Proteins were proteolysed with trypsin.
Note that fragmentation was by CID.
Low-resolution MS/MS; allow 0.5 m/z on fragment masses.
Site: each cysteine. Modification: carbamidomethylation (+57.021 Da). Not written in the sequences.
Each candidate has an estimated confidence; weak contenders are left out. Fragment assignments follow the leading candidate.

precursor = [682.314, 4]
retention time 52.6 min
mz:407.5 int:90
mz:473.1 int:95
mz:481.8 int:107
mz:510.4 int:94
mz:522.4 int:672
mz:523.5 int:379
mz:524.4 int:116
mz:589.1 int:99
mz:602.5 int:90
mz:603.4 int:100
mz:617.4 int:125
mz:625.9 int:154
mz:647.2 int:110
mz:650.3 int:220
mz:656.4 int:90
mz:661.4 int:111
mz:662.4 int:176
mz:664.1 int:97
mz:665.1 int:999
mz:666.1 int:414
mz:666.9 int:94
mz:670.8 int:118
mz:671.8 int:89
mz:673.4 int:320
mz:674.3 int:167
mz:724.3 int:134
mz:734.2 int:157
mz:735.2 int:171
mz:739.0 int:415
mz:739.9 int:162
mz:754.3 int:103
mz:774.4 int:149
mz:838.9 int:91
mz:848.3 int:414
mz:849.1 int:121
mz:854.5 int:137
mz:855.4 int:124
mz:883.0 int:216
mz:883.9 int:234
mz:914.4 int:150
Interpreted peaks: 665.1 -> y5; 739.0 -> y12^2+; 774.4 -> y13^2+ +A; 854.5 -> y14^2+ +C; 883.0 -> y15^2+ +G; 734.2 -> b8; 481.8 -> b10^2+ +PM; 510.4 -> b11^2+ +G; 625.9 -> b13^2+ +CA; 647.2 -> y5-H2O; 603.4 -> b7-H2O; 666.1 -> y5 isotope
Candidate: ANSGHPGLPMGCAPMGHILYDEVM[Oxidation]R 85% / other 15%
Formula: C115H180N34O35S4 | Theoretical neutral mass: 2725.2233 Da | Bond coverage: 6 of 24